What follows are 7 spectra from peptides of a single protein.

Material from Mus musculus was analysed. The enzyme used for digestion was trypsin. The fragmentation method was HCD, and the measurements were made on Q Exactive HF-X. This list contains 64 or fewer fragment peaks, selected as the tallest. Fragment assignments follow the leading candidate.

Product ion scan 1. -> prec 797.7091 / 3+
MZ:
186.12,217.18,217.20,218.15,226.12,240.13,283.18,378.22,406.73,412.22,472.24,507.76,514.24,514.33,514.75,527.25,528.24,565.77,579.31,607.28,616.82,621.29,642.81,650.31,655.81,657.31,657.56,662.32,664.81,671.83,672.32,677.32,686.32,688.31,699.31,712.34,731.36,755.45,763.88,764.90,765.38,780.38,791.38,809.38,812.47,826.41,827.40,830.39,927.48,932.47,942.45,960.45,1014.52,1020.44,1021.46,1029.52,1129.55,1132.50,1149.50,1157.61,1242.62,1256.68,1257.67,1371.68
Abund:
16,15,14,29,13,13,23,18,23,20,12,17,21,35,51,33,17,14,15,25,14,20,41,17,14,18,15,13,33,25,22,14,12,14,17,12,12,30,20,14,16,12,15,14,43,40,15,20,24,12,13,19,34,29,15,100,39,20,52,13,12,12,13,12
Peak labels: 218.15 = y2 +AK, 514.33 = y5 +PAK, 755.45 = y8 +PGS, 378.22 = y8^2, 812.47 = y9 +G, 406.73 = y9^2, 927.48 = y10 +D, 1014.52 = y11 +S, 507.76 = y11^2, 1129.55 = y12 +D, 1242.62 = y13 +L, 1371.68 = y14 +E, 765.38 = y16^2 +SA, 960.45 = y20^2, 472.24 = b4, 688.31 = b6 +SE, 1020.44 = b10, 1149.50 = b11 +E, 677.32 = y14-H2O^2, 240.13 = b2-H2O
ID: KEDVSESSSAELDSDGPGSPAKAK
Probability: 99%

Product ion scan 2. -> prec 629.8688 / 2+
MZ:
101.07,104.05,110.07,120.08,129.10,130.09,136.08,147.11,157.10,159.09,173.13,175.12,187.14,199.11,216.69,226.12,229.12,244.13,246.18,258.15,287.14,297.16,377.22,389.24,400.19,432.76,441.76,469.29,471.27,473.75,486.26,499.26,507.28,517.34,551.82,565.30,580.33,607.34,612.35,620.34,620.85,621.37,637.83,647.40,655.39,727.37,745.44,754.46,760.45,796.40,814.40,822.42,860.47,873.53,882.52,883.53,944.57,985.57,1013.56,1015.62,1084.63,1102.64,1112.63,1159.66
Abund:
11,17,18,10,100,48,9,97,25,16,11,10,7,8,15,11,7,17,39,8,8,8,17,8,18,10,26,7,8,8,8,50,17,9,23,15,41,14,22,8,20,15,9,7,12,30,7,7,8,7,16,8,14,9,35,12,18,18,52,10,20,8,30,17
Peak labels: 147.11 = y1 +K, 246.18 = y2 +V, 377.22 = y3 +M, 760.45 = y6 +RVQ, 873.53 = y7 +L, 944.57 = y8 +A, 1015.62 = y9 +A, 1102.64 = y10 +S, 551.82 = y10^2, 1159.66 = y11 +G, 580.33 = y11^2, 157.10 = b2 +VG, 244.13 = b3 +S, 655.39 = b7, 754.46 = b8 +V, 882.52 = b9 +Q, 441.76 = b9^2, 1013.56 = b10 +M, 507.28 = b10^2, 1112.63 = b11 +V, 130.09 = y1-NH3, 1084.63 = y10-H2O, 226.12 = b3-H2O, 297.16 = b4-H2O, 432.76 = b9-H2O^2, 129.10 = a2, 985.57 = a10, 287.14 = internal GSAA, 101.07 = imm. Q, 104.05 = imm. M
ID: VGSAALRVQMVK
Probability: 99%
Further peaks fit a co-eluting peptide: RGGEVLDSSQDDIKLEK/3 at m/z 630.33, with 389.24 = y3, 400.19 = b4, 499.26 = b5, 517.34 = y4, 612.35 = b6, 727.37 = b7, 745.44 = y6, 814.40 = b8, 860.47 = y7

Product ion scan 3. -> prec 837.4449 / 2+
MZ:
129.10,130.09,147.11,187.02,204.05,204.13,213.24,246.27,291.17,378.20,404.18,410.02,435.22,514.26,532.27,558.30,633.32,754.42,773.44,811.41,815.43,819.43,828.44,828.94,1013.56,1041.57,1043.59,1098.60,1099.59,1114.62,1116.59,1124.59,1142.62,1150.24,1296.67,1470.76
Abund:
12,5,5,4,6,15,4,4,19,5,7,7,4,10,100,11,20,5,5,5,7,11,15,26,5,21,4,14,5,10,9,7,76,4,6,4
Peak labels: 147.11 = y1 +K, 204.13 = y2 +G, 291.17 = y3 +S, 378.20 = y4 +S, 435.22 = y5 +G, 532.27 = y6 +P, 633.32 = y7 +T, 1116.59 = y12, 558.30 = b5, 754.42 = b7 +PV, 1041.57 = b10 +STV, 1142.62 = b11 +T, 1470.76 = b15, 129.10 = y1-H2O, 130.09 = y1-NH3, 514.26 = y6-H2O, 815.43 = y9-H2O, 1124.59 = b11-H2O, 1114.62 = a11, 828.44 = prec-H2O^2, 828.94 = prec-NH3^2
ID: SSQVRPVSTVTPGSSGK
Probability: 99%

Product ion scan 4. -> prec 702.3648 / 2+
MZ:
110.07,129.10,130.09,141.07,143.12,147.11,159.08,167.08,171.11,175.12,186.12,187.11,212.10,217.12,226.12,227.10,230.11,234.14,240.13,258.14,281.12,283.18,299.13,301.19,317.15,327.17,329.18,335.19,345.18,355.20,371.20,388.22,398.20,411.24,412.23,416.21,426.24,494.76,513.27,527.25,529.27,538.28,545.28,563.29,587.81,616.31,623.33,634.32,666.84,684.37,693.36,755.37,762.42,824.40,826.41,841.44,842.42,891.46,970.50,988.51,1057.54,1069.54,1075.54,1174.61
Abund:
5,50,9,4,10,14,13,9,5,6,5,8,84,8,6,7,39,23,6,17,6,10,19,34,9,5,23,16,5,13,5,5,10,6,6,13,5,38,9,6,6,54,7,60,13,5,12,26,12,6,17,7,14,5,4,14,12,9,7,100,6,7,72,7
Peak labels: 147.11 = y1 +K, 234.14 = y2 +S, 335.19 = y3 +T, 563.29 = y5 +PM, 634.32 = y6 +A, 762.42 = y7 +K, 891.46 = y8 +E, 988.51 = y9 +P, 494.76 = y9^2, 1075.54 = y10 +S, 538.28 = y10^2, 1174.61 = y11 +V, 587.81 = y11^2, 623.33 = y12^2 +A, 666.84 = y13^2 +S, 159.08 = b2 +AS, 230.11 = b3 +A, 329.18 = b4 +V, 416.21 = b5 +S, 513.27 = b6 +P, 841.44 = b9 +EKA, 1069.54 = b11 +PM, 129.10 = y1-H2O, 130.09 = y1-NH3, 217.12 = y2-NH3, 545.28 = y5-H2O, 616.31 = y6-H2O, 970.50 = y9-H2O, 1057.54 = y10-H2O, 529.27 = y10-H2O^2, 141.07 = b2-H2O, 212.10 = b3-H2O, 398.20 = b5-H2O, 301.19 = a4, 388.22 = a5, 693.36 = prec-H2O^2, 143.12 = internal AV-CO, 171.11 = internal AV, 187.11 = internal VS, 227.10 = internal PE, 240.13 = internal EK-H2O, 258.14 = internal EK, 345.18 = internal SAVS, 355.20 = internal PEK, 426.24 = internal PEKA
ID: ASAVSPEKAPMTSK
Probability: 99%

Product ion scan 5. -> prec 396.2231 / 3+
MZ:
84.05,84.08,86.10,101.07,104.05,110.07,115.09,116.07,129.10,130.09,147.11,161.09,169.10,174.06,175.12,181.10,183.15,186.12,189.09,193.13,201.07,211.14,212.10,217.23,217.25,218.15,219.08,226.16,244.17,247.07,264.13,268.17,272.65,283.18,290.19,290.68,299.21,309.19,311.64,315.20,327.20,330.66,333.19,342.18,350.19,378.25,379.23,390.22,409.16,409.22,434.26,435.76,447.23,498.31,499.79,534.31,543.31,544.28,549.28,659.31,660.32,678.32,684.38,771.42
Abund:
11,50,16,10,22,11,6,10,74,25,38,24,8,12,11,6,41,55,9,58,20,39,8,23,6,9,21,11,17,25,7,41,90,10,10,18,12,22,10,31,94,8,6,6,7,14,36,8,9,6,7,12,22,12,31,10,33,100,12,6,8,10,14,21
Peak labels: 147.11 = y1 +K, 218.15 = y2 +A, 315.20 = y3 +P, 435.76 = y9^2, 499.79 = y10^2 +Q, 543.31 = y11^2 +S, 189.09 = b2 +TS, 129.10 = y1-H2O, 130.09 = y1-NH3, 534.31 = y11-H2O^2, 161.09 = a2, 390.22 = prec-H2O^3, 84.05 = imm. Q-NH3, 84.08 = imm. K-NH3, 101.07 = imm. Q
ID: TSQVRAASAPAK
Probability: 99%

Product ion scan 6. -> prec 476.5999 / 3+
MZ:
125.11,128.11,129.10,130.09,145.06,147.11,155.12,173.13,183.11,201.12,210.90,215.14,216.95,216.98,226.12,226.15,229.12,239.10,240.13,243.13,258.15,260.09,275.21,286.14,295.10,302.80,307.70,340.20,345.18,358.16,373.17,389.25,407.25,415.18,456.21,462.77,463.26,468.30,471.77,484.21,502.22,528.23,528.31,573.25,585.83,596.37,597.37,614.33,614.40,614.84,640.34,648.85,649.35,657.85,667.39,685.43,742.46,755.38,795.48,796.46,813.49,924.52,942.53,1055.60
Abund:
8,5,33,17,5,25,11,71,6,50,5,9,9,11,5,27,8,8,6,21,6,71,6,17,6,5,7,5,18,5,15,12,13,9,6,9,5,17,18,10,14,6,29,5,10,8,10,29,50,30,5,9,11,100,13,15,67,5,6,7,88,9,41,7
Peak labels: 147.11 = y1 +K, 275.21 = y2 +K, 389.25 = y3 +N, 614.40 = y5 +PK, 307.70 = y5^2, 685.43 = y6 +A, 742.46 = y7 +G, 813.49 = y8 +A, 407.25 = y8^2, 942.53 = y9 +E, 471.77 = y9^2, 1055.60 = y10 +L, 528.31 = y10^2, 585.83 = y11^2 +D, 614.33 = y12^2 +G, 657.85 = y13^2 +S, 201.12 = b2 +LS, 258.15 = b3 +G, 373.17 = b4 +D, 129.10 = y1-H2O, 130.09 = y1-NH3, 597.37 = y5-NH3, 796.46 = y8-NH3, 924.52 = y9-H2O, 462.77 = y9-H2O^2, 463.26 = y9-NH3^2, 648.85 = y13-H2O^2, 649.35 = y13-NH3^2, 183.11 = b2-H2O, 240.13 = b3-H2O, 173.13 = a2, 345.18 = a4, 145.06 = internal SG, 215.14 = internal LE-CO, 226.12 = internal GAP, 226.15 = internal PK, 229.12 = internal DL, 243.13 = internal LE, 260.09 = internal SGD, 286.14 = internal GDL, 340.20 = internal PKN, 358.16 = internal DLE, 415.18 = internal GDLE, 614.84 = y12^2 isotope
ID: LSGDLEAGAPKNKK
Probability: 99%

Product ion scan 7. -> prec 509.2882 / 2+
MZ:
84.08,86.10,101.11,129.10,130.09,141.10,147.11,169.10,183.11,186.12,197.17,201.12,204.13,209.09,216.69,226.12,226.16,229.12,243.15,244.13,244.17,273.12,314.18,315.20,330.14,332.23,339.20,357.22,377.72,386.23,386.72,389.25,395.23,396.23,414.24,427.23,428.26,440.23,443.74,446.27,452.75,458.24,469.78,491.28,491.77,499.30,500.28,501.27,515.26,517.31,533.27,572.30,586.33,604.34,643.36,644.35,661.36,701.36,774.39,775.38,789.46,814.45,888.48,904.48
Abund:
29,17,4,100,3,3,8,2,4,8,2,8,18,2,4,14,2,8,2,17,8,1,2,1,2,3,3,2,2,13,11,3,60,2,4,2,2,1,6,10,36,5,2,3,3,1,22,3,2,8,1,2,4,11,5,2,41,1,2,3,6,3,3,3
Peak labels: 147.11 = y1 +K, 204.13 = y2 +G, 332.23 = y3 +K, 389.25 = y4 +G, 446.27 = y5 +G, 517.31 = y6 +A, 604.34 = y7 +S, 661.36 = y8 +G, 789.46 = y9 +K, 395.23 = y9^2, 904.48 = y10 +D, 452.75 = y10^2, 229.12 = b2 +LD, 357.22 = b3 +K, 414.24 = b4 +G, 501.27 = b5 +S, 572.30 = b6 +A, 814.45 = b9 +GGK, 129.10 = y1-H2O, 130.09 = y1-NH3, 186.12 = y2-H2O, 315.20 = y3-NH3, 586.33 = y7-H2O, 643.36 = y8-H2O, 386.23 = y9-H2O^2, 386.72 = y9-NH3^2, 443.74 = y10-H2O^2, 339.20 = b3-H2O, 396.23 = b4-H2O, 427.23 = b10-H2O^2, 201.12 = a2, 500.28 = prec-H2O^2, 243.15 = internal GGK, 244.13 = internal DK, 273.12 = internal GSAG, 314.18 = internal AGGK, 84.08 = imm. K-NH3, 86.10 = imm. L/I, 101.11 = imm. K
ID: LDKGSAGGKGK
Probability: 99%

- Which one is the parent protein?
  Treacle protein (Tcof1, O08784).

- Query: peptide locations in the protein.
  SSQVRPVSTVTPGSSGK (443-459), VGSAALRVQMVK (469-480), KEDVSESSSAELDSDGPGSPAKAK (481-504), TSQVRAASAPAK (781-792), LSGDLEAGAPKNKK (1190-1203), ASAVSPEKAPMTSK (1212-1225), LDKGSAGGKGK (1230-1240).

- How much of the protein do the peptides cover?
  That is 104 of 1320 residues, so 8%.